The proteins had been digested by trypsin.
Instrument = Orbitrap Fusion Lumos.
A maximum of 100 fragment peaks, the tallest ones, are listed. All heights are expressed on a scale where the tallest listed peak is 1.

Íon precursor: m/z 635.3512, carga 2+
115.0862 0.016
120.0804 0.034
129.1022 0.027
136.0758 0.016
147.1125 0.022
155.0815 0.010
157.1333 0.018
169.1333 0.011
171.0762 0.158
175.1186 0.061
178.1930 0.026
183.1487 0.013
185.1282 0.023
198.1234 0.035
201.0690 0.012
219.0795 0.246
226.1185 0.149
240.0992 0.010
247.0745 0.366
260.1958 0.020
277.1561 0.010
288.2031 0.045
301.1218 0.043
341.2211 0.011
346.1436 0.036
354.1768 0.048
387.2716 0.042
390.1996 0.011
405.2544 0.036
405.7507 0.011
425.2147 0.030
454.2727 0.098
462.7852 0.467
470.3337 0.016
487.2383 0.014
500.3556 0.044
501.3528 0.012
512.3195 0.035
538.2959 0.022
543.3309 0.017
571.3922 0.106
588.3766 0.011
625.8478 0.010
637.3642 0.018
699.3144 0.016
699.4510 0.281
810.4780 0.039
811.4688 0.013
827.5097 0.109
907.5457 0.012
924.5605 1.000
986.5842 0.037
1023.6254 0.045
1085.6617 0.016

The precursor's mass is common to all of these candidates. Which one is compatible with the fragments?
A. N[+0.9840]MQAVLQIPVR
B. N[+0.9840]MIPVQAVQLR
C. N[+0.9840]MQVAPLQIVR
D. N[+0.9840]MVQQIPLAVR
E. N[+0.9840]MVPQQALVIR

E, N[+0.9840]MVPQQALVIR. Series b and y, matched ions: 4 for A, 5 for B, 5 for C, 7 for D and 14 for E.

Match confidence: 0.99
Ion assignments:
y1 +R 175.1186
y2 +I 288.2031
y3 +V 387.2716
y4 +L 500.3556
y5 +A 571.3922
y6 +Q 699.4510
y7 +Q 827.5097
y8 +P 924.5605
y8²⁺ 462.7852
y9 +V 1023.6254
y9²⁺ 512.3195
b2 +N[+0.9840]M 247.0745
b3 +V 346.1436
b6 +PQQ 699.3144
y7-NH3 810.4780
y8-NH3²⁺ 454.2727
a2 219.0795
internal-AL-CO 157.1333
internal-AL 185.1282
internal-PQ-CO 198.1234
internal-PQ 226.1185
internal-PQQ 354.1768
internal-PQQA 425.2147
internal-PQQAL 538.2959
internal-PQQALV 637.3642